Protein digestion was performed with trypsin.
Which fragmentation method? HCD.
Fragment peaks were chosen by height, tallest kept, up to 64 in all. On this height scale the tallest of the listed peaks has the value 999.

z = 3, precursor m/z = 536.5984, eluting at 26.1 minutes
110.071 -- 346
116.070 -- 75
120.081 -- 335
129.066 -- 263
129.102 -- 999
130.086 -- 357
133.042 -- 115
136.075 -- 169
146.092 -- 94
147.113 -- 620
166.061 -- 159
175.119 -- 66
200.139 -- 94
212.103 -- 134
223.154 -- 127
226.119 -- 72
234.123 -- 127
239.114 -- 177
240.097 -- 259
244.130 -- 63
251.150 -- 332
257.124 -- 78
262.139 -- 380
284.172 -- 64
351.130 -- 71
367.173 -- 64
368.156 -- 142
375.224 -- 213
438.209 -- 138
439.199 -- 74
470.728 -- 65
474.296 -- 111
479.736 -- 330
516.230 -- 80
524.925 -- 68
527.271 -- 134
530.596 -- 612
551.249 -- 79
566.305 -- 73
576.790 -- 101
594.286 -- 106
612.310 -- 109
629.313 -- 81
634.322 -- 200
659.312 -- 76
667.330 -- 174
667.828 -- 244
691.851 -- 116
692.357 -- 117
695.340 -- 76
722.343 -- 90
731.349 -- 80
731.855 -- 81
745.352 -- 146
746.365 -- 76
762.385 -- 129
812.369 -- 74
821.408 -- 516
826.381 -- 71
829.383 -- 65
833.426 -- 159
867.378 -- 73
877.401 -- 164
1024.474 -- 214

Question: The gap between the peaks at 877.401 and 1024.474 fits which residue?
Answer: Taking the difference yields 147.073, in agreement with phenylalanine (F), residue mass 147.068.

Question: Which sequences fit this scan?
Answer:
* QQQAKFDQC[+57.0215]VLDK (confidence 99%)

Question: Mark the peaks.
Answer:
mz,ion
120.081,immonium F
129.102,y1-H2O
130.086,y1-NH3
133.042,immonium C(cam)
147.113,y1
200.139,AK internal
239.114,b2-H2O
240.097,b2-NH3
244.130,y2-H2O
257.124,b2
262.139,y2
367.173,b3-H2O
368.156,b3-NH3
375.224,y3
438.209,b4-H2O
474.296,y4
530.596,precursor-H2O^3+
566.305,b5-H2O
576.790,y9^2+
612.310,y10^2+
634.322,y5
667.330,y11-H2O^2+
667.828,y11-NH3^2+
722.343,b12-H2O^2+
731.349,b12^2+
731.855,y12-NH3^2+
745.352,y6-NH3
762.385,y6
829.383,b7-NH3
877.401,y7
1024.474,y8

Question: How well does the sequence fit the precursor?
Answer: The m/z calculates to 536.5997, so the error is -2.5 ppm.